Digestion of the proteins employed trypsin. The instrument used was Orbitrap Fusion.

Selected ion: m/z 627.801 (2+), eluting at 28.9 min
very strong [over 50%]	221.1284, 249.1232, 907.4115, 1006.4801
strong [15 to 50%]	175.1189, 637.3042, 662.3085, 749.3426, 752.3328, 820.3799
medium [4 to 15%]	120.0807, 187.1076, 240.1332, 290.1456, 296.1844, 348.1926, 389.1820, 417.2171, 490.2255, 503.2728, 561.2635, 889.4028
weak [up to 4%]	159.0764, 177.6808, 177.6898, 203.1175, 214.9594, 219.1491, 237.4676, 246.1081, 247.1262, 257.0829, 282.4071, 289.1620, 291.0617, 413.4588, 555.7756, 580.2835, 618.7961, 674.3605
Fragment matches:
ion	m/z
imm. F	120.0807
int(SA)	159.0764
y1	175.1189
int(VS)	187.1076
a2	221.1284
int(SAS)	246.1081
b2	249.1232
y2	290.1456
b3	348.1926
b4-H2O	417.2171
y4	490.2255
y5	561.2635
p-H2O^2	618.7961
y6	662.3085
y7	749.3426
y8	820.3799
y9-H2O	889.4028
y9	907.4115
y10	1006.4801
Interpretation: TFVSASTAAEDR (almost certain, 99%)
Formula: C52H83N15O21; Monoisotopic mass: 1253.5888 Da; Backbone bonds with an ion: 9 of 11; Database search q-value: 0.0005; Precursor neutral mass: 1253.587 Da; Residues whose order the peaks leave open: T1-F2, A9-E10